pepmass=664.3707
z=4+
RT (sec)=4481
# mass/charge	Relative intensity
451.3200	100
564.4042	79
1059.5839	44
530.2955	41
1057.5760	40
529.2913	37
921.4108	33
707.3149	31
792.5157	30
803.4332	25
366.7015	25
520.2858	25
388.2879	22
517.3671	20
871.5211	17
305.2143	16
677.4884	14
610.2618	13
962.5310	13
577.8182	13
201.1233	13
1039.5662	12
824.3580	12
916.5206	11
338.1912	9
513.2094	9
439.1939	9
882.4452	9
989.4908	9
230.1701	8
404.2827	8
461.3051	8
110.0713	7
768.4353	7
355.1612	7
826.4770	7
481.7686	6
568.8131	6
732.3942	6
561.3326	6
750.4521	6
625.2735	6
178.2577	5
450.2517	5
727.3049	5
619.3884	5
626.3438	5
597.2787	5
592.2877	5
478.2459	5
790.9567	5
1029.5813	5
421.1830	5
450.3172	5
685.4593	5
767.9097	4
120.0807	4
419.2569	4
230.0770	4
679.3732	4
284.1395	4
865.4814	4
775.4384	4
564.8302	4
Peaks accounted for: 451.3200 (y1 +K[TMTpro]); 564.4042 (y2 +L); 677.4884 (y3 +I); 792.5157 (y4 +D); 439.1939 (b4); 625.2735 (b5 +W); 1057.5760 (b6 +K[TMTpro]); 529.2913 (b6 2+); 577.8182 (b7 2+ +P); 626.3438 (b8 2+ +P); 450.2517 (b9 3+ +P); 767.9097 (b10 2+ +W); 882.4452 (b12 2+ +ND); 989.4908 (b14 2+ +VD); 421.1830 (b4-H2O); 1039.5662 (b6-H2O); 520.2858 (b6-H2O 2+); 568.8131 (b7-H2O 2+); 597.2787 (a5); 1029.5813 (a6); 230.0770 (internal ND); 284.1395 (internal PW); 478.2459 (internal PPPW); 513.2094 (internal PWND); 592.2877 (internal PPPWN); 610.2618 (internal PPWND); 619.3884 (internal WK[TMTpro]); 707.3149 (internal PPPWND); 727.3049 (internal PWNDVD); 110.0713 (imm. H); 305.2143 (tag ion)
What it could be:
  ETAHWK[TMTpro]PPPWNDVDILK[TMTpro] | secure
Monoisotopic mass: 2653.4514 Da; Cleavages seen: 12 of 16; Taxon: Mus musculus

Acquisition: Species sampled: Mus musculus. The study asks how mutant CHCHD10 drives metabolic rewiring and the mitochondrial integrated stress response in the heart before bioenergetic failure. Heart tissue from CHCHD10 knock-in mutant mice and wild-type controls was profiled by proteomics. Experimental condition: material: heart. Digest: trypsin. Instrument: Orbitrap Fusion Lumos; fragmentation: HCD.